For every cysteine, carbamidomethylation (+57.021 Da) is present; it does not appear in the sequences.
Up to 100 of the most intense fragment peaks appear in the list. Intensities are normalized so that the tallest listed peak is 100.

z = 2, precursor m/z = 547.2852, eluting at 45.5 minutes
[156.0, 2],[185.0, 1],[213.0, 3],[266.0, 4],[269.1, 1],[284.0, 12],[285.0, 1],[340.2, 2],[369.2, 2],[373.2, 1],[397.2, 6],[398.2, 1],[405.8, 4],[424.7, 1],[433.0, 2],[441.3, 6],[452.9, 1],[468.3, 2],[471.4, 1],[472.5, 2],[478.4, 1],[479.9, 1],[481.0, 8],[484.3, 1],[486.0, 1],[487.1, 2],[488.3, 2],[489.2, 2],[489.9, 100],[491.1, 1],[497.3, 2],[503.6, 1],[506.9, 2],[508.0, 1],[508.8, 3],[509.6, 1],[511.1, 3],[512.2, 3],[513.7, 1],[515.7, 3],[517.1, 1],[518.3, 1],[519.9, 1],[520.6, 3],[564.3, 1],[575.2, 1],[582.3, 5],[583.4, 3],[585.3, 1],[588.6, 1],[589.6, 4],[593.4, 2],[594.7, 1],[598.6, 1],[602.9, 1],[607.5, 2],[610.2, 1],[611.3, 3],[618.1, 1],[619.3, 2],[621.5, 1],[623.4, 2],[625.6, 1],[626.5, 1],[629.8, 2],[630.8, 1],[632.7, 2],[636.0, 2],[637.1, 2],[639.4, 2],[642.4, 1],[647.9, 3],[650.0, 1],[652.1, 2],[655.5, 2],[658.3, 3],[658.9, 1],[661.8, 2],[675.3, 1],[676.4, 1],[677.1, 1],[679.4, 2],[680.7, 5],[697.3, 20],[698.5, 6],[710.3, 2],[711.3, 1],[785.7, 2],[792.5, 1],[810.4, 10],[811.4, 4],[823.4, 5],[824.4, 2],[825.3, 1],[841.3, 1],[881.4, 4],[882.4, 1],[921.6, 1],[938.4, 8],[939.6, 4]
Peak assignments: 156.0 = y1; 582.3 = y5; 697.3 = y6; 810.4 = y7; 405.8 = y7²⁺; 881.4 = y8; 441.3 = y8²⁺; 489.9 = y9²⁺; 213.0 = b2; 284.0 = b3; 397.2 = b4; 512.2 = b5; 938.4 = b9; 679.4 = y6-H2O; 481.0 = y9-H2O²⁺; 266.0 = b3-H2O; 369.2 = a4; 398.2 = b4 M+1; 583.4 = y5 M+1; 698.5 = y6 M+1; 811.4 = y7 M+1; 882.4 = y8 M+1; 939.6 = b9 M+1
Match: DPAIDNKALH - firm
Mods: none
Formula: C47H76N14O16
Precursor error: -0.5 ppm
Explained intensity: 62%
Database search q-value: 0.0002
Precursor neutral mass: 1092.556 Da

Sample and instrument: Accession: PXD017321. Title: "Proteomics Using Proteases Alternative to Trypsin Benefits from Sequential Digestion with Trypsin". Source species: Schizosaccharomyces pombe OY26. Acquisition: CID on LTQ Orbitrap Elite. Expect fragment mass errors of up to 0.5 m/z.